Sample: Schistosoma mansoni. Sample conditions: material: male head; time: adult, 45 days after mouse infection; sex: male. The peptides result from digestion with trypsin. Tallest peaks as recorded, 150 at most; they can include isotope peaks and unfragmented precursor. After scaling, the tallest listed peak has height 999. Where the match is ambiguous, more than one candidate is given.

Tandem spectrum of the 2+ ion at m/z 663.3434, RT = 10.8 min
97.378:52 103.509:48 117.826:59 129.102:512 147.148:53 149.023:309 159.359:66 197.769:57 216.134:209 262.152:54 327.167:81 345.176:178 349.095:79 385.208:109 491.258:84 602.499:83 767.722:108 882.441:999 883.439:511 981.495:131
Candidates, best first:
- SKEVPEKHESR: 90%
PTMs: none | Chemical formula: C55H92N18O20 | Theoretical neutral mass: 1324.6735 Da | Mass error: -1.0 ppm | Bonds covered: 4 of 10 | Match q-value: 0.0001 | Protein: Large ribosomal subunit protein eL6 (G4VTG3) | Residues: 48-58 | Taxon: Schistosoma mansoni
Annotation:
216.134: b2
262.152: y2
327.167: b3-H2O
345.176: b3
491.258: y8++
882.441: y7
883.439: y7 13C